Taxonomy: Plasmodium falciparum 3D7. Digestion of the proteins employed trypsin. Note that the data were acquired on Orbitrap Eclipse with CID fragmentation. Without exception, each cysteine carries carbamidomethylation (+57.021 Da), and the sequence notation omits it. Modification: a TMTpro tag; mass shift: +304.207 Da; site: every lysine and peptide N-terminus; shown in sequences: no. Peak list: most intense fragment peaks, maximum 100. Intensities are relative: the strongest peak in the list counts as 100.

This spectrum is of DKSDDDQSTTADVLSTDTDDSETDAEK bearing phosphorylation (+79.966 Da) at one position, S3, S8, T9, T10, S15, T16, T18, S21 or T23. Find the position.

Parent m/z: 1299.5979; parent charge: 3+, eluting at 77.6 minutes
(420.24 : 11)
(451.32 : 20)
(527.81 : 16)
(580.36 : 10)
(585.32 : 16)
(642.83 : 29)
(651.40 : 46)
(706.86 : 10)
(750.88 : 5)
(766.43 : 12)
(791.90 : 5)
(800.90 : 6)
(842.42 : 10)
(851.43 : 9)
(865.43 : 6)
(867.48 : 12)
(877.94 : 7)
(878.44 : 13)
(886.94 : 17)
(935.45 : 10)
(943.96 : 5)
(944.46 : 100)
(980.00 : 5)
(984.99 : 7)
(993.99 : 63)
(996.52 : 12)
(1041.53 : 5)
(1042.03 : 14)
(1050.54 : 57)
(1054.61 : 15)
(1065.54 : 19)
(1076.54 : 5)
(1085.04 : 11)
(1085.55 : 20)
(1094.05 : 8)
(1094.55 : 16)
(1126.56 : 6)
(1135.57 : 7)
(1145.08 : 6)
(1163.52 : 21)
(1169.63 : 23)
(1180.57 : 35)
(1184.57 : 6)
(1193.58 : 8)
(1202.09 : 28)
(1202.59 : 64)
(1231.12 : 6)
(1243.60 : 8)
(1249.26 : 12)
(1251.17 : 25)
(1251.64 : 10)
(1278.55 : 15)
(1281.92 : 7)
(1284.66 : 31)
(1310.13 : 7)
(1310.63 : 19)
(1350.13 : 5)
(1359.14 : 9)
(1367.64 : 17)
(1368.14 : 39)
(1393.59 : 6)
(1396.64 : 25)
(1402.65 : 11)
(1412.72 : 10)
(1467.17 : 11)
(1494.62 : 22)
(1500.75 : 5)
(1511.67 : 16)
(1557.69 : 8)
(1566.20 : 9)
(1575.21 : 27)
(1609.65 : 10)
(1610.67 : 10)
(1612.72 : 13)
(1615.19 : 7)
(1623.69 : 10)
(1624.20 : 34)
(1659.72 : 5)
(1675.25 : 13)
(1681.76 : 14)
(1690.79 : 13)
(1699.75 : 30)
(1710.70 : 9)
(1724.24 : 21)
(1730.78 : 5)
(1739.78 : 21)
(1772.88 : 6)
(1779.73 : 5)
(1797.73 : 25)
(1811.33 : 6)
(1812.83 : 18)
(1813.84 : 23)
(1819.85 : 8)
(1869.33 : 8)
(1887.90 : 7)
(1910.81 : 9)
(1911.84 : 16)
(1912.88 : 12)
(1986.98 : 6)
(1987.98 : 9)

For y5 at 867.48 and y6 at 996.52, S21 gives a match and placement on T23 gives none. Judged by y7 at 1163.52, y8 at 1278.55 and b20 2+ at 1367.64, the fit is to S21 and not to T18. Agreement with y7 at 1163.52, b17 2+ at 1202.09 and y10 at 1494.62 is found for S21 but not for T16. The site is S21, and the peptide is written DKSDDDQSTTADVLSTDTDDS(+79.97)ETDAEK.

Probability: 0.99
Fragment matches:
- b1, 420.24
- y1, 451.32
- b4 2+, 527.81
- y2, 580.36
- b5 2+, 585.32
- b6 2+, 642.83
- y3, 651.40
- b7 2+, 706.86
- y4, 766.43
- b9-H2O 2+, 791.90
- b9 2+, 800.90
- b10-H2O 2+, 842.42
- b10 2+, 851.43
- y5, 867.48
- b11-H2O 2+, 877.94
- b11-H2O 2+ isotope, 878.44
- b11 2+, 886.94
- b12-H2O 2+, 935.45
- b12 2+, 944.46
- b13-H2O 2+, 984.99
- b13 2+, 993.99
- y6, 996.52
- b14-H2O 2+, 1041.53
- b14-NH3 2+, 1042.03
- b14 2+, 1050.54
- b4, 1054.61
- y7-H3PO4, 1065.54
- b15-H2O 2+, 1085.04
- b15-NH3 2+, 1085.55
- b15 2+, 1094.05
- b15 2+ isotope, 1094.55
- b16-H2O 2+, 1135.57
- y7, 1163.52
- b5, 1169.63
- y8-H3PO4, 1180.57
- b17-NH3 2+, 1193.58
- b17 2+, 1202.09
- b17 2+ isotope, 1202.59
- b18-H2O 2+, 1243.60
- y8, 1278.55
- b6, 1284.66
- b19 2+, 1310.13
- b19 2+ isotope, 1310.63
- b20-NH3 2+, 1359.14
- b20 2+, 1367.64
- b20 2+ isotope, 1368.14
- y10-H3PO4, 1396.64
- b7, 1412.72
- y10, 1494.62
- y11-H3PO4, 1511.67
- y11, 1609.65
- y12-H3PO4, 1612.72
- b24-NH3 2+, 1615.19
- b24 2+, 1623.69
- b24 2+ isotope, 1624.20
- y13-H3PO4, 1699.75
- y12, 1710.70
- y26-NH3 2+, 1730.78
- b11, 1772.88
- y13-H2O, 1779.73
- y13, 1797.73
- y14-H3PO4, 1812.83
- y14-H3PO4 isotope, 1813.84
- b12, 1887.90
- y14, 1910.81
- b13, 1986.98
- b13 isotope, 1987.98